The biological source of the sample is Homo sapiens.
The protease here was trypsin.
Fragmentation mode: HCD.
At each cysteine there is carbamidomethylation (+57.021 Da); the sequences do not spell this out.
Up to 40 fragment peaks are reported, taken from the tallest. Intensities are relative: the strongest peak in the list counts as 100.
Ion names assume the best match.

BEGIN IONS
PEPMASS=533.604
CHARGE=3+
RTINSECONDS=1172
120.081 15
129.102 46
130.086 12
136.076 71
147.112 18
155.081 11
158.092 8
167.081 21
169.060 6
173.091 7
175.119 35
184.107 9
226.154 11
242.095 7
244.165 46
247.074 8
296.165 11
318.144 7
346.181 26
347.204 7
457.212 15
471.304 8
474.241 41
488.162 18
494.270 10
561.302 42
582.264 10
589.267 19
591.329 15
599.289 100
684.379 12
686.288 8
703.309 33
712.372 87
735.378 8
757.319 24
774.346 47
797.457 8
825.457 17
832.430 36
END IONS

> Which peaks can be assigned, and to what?
175.119 = y1, 346.181 = y3, 474.241 = y4, 589.267 = y5, 703.309 = y6, 774.346 = y7, 599.289 = b5, 712.372 = b6, 825.457 = b7, 158.092 = y1-NH3, 457.212 = y4-NH3, 686.288 = y6-NH3, 757.319 = y7-NH3, 582.264 = b5-NH3, 684.379 = a6, 797.457 = a7

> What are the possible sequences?
[+43.0058]-NGRVEIIANDQGNR
Confidence: near certain, 99%

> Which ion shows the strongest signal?
The ion b5 accounts for m/z 599.289: the first 5 residues (NGRVE), charge 1+.

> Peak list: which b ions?
b5, b6 and b7.